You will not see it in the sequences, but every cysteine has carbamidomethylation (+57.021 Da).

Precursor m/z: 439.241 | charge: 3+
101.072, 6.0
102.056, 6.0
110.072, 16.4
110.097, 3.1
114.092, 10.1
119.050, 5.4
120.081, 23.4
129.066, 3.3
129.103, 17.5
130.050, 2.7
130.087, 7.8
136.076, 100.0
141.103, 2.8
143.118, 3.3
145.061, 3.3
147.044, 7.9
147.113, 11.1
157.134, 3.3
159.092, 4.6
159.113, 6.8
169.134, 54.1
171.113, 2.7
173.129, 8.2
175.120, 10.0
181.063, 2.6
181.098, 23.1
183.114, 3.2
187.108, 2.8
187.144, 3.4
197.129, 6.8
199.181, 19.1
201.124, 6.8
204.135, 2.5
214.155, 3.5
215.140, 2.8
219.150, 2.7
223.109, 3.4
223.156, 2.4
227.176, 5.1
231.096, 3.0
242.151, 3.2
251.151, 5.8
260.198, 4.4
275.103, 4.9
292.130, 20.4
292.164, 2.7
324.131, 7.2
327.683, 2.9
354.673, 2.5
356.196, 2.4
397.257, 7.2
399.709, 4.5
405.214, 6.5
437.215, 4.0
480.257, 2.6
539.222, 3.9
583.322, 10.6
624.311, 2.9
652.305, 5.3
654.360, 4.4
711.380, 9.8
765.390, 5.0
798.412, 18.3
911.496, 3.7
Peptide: YQLLSGAGEHLK
How sure: secure, 99%
Modified residues: none
Formula: C59H94N16O18
Monoisotopic mass: 1314.6932 Da
Intensity explained: 61%
From protein: Myosin-10 (MYH10, P35580)
Location: 285-296
Species: Homo sapiens
Termini: one end was not made by the enzyme
Order not fixed by the main ion series: Y1-Q2, G8-E9
Interpreted peaks:
- y1, 147.113
- y2, 260.198
- y3, 397.257
- y5, 583.322
- y5++, 292.164
- y6, 654.360
- y6++, 327.683
- y7, 711.380
- y7++, 356.196
- y8, 798.412
- y8++, 399.709
- y9, 911.496
- b2, 292.130
- b3, 405.214
- y1-H2O, 129.103
- y1-NH3, 130.087
- b2-NH3, 275.103
- int GA, 129.066
- int SG, 145.061
- int LS-CO, 173.129
- int LS-H2O, 183.114
- int LL-CO, 199.181
- int LS, 201.124
- int QL-CO, 214.155
- int HL-CO, 223.156
- int LL, 227.176
- int QL, 242.151
- int HL, 251.151
- int GEH, 324.131
- int GEHL, 437.215
- immonium Q, 101.072
- immonium E, 102.056
- immonium H, 110.072
- immonium Y, 136.076

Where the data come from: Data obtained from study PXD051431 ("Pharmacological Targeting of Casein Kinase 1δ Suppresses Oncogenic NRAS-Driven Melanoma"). The analysed material came from Homo sapiens. Proteolytic enzyme: trypsin. The peptide ions were fragmented by HCD; the mass spectrometer was Q Exactive.